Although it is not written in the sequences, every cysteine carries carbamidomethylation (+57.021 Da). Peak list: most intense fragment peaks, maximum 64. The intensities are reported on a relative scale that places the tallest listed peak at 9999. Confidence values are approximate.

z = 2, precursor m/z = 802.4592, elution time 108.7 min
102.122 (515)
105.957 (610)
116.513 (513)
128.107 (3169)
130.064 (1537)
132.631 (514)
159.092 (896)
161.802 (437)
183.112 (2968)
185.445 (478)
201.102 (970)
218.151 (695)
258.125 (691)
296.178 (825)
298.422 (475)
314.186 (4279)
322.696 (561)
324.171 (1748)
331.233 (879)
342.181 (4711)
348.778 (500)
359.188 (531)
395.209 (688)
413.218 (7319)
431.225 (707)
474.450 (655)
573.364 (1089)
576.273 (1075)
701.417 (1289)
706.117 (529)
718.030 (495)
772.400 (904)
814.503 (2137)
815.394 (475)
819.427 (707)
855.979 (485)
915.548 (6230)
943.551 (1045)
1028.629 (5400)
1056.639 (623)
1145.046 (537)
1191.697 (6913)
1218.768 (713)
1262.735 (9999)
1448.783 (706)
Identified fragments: 218.15 = y2 | 331.23 = y3 | 573.36 = y5 | 701.42 = y6 | 814.50 = y7 | 915.55 = y8 | 1028.63 = y9 | 1191.70 = y10 | 1262.74 = y11 | 342.18 = b2 | 413.22 = b3 | 576.27 = b4 | 324.17 = b2-H2O | 395.21 = b3-H2O | 772.40 = b6-H2O | 128.11 = a1 | 314.19 = a2 | 258.13 = internal WA | 159.09 = immonium W
Match: (+42.01)-LWAYLTIQELLAK
How sure: 0.99
Molecular formula: C78H122N16O20 | Calculated mass: 1602.9021 Da | Precursor mass error: +1.1 ppm | Bond coverage: 9 of 12 | Protein: Inter-alpha-trypsin inhibitor heavy chain H1 (ITIH1, P19827) | Neutral mass: 1602.904 Da | Order not shown by the fragments: L1-W2, E9-L10, A12-K13

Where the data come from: The sample was obtained from Homo sapiens. The protein sample was treated with trypsin for digestion. Note that fragmentation was by HCD.